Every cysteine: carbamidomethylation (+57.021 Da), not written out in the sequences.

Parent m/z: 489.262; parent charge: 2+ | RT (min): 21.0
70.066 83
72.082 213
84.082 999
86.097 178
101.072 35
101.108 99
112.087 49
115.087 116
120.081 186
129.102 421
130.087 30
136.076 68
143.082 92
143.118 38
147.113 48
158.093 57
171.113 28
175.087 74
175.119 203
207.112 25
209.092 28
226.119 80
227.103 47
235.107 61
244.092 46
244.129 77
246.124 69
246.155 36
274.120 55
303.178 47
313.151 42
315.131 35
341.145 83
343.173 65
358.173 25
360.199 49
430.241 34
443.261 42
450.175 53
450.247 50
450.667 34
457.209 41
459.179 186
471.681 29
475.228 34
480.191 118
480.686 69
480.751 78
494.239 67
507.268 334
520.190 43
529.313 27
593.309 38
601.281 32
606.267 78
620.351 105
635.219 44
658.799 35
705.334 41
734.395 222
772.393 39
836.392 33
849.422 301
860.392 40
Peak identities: 175.119 = y1, 246.155 = y2, 303.178 = y3, 450.247 = y4, 507.268 = y5, 620.351 = y6, 734.395 = y7, 849.422 = y8, 244.129 = b2, 358.173 = b3, 158.093 = y1-NH3, 226.119 = b2-H2O, 227.103 = b2-NH3, 341.145 = b3-NH3, 101.108 = a1, 480.751 = p-NH3++, 84.082 = immonium K-NH3, 86.097 = immonium L/I, 112.087 = immonium R-NH3, 120.081 = immonium F
First choice: KDNLGFGAR (99%)
Calculated mass: 976.5090 Da
Matched intensity: 53%
Bond coverage: 8 of 8
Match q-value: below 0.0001
Protein match: Glutathione-dependent peroxiredoxin (Pden_1377, A1B1T4)
Residues: 128-136
Protein's organism: Paracoccus denitrificans
Precursor neutral mass: 976.509 Da
Order not fixed by the main ion series: none
Probable second peptide in the scan: AAGDAVTAM[Oxidation]R (2+), giving 143.082 = b2, 315.131 = b4, 494.239 = y4, 593.309 = y5, 836.392 = y8

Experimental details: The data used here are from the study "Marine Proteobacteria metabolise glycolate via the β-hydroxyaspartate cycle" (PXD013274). The sample was sourced from Paracoccus denitrificans PD1222. The sample: strain: PD1222; material: cells; time: mid-exponential phase; extract: SDS lysate, tryptic peptides (SP3). The peptides result from digestion with trypsin. The peptides were measured on Q Exactive.